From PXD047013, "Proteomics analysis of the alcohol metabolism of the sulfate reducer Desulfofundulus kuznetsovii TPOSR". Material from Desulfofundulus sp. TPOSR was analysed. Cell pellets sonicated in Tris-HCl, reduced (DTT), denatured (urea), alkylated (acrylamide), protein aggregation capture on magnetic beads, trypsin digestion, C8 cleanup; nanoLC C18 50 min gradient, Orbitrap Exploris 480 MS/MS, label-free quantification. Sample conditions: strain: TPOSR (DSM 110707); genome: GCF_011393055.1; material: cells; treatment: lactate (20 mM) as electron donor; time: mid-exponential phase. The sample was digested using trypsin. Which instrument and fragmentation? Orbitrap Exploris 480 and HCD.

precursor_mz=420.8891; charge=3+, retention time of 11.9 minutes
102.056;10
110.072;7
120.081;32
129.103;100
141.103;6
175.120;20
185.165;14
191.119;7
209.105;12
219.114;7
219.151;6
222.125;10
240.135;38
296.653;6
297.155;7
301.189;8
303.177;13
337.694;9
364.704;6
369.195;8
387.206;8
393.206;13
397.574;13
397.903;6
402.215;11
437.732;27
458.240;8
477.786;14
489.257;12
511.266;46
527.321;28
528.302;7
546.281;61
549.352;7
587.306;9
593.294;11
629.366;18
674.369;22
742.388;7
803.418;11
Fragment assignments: y1 175.120; y2 303.177; y3 489.257; y4 546.281; y5 674.369; y5++ 337.694; y6 803.418; y6++ 402.215; y7++ 437.732; y8++ 511.266; b2 240.135; b3 387.206; b4 458.240; y6-H2O++ 393.206; b2-H2O 222.125; b3-H2O 369.195; internal FA-CO 191.119; internal FA 219.114; immonium E 102.056; immonium F 120.081
Match: [Gln->pyro-Glu]-QKFAEKGWQR (almost certain, 99%)
Modifications: cyclisation to pyroglutamate on the N-terminus | Elemental formula: C58H85N17O15 | Theoretical neutral mass: 1259.6411 Da | Error: +3.5 ppm | Intensity explained: 56% | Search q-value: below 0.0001 | Observed mass: 1259.645 Da